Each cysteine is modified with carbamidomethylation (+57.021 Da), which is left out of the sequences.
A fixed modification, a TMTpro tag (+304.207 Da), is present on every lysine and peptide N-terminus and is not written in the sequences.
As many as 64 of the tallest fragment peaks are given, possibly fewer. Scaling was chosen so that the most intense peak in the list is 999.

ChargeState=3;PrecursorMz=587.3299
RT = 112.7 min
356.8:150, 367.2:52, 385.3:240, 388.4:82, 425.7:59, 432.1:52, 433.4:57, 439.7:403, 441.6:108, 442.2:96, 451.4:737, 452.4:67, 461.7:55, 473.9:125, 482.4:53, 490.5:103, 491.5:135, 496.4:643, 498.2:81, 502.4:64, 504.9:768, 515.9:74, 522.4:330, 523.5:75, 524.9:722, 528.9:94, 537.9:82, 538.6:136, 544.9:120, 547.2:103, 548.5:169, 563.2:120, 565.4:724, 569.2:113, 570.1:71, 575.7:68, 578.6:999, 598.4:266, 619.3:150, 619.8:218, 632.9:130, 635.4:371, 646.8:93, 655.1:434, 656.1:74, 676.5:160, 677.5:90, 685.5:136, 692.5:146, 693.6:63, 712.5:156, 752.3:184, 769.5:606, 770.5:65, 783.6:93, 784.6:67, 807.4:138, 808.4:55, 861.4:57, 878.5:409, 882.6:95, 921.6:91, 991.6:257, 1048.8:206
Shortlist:
1. SGWGWLGFNK, probability 99%
Mods: only the fixed ones
Calculated monoisotopic mass: 1758.9703 Da
Precursor mass error: -1.4 ppm
Intensity explained: 48%
Backbone bonds with an ion: 7 of 9
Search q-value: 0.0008
Source protein: Superoxide dismutase [Mn], mitochondrial (Sod2, P09671)
Position in protein: 145-154
Observed mass: 1758.968 Da
Specificity: one end was not made by the enzyme
Order not shown by the fragments: S1-W3
Assigned peaks: y1+ (451.4) | y2+ (565.4) | b7++ (524.9) | b6++ (496.4) | y4+ (769.5) | b5+ (878.5) | b5++ (439.7) | b3+ (635.4) | b8++ (598.4) | b6+ (991.6) | y4++ (385.3) | y3+ (712.5) | y3++ (356.8) | b4+ (692.5) | y5+ (882.6) | b7-H2O++ (515.9) | y1+ iso1 (452.4) | y4+ iso1 (770.5) | b4+ iso1 (693.6)

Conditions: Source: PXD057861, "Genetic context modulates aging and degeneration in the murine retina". Origin (species): Mus musculus. Half retinas extracted in methanol:acetonitrile:water, protein pellets resolubilized, reduced, alkylated, trypsin digested, C18 cleaned, TMTpro 16-plex labelled with pooled carrier; nanoLC 180 min on Orbitrap Eclipse with FAIMS, SPS MS3 real-time search, positive mode. Proteins were digested with trypsin. Mass spectrometer: Orbitrap Eclipse. Fragmentation method: CID. Low-resolution MS/MS; allow 0.5 m/z on fragment masses.